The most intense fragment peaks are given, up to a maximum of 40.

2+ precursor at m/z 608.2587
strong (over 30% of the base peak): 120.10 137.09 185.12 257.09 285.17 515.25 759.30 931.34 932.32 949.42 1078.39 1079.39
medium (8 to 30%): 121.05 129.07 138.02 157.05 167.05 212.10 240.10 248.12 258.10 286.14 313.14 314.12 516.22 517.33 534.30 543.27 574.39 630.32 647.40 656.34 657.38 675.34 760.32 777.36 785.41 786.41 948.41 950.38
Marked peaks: 120.10 -> immonium F, 167.05 -> y1-H2O, 185.12 -> y1, 257.09 -> a2, 285.17 -> b2, 515.25 -> y4, 516.22 -> y4 M+1, 630.32 -> y5, 759.30 -> y6, 760.32 -> y6 M+1, 931.34 -> y8, 932.32 -> y8 M+1, 1078.39 -> y9, 1079.39 -> y9 M+1
Peptide: HFGDEDQAMR[+10.0083] - 99%
Mods: a heavy SILAC label on R10
Backbone bonds with an ion: 6 of 9
Order not shown by the fragments: G3-D4, Q7-M9

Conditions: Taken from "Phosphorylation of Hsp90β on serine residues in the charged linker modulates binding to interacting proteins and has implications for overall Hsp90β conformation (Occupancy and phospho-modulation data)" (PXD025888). The material is from Homo sapiens. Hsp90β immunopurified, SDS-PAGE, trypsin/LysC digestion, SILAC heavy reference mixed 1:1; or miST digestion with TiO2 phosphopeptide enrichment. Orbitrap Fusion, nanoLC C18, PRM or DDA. Data acquired on Orbitrap Fusion. The fragment scans are low resolution (about ±0.5 m/z).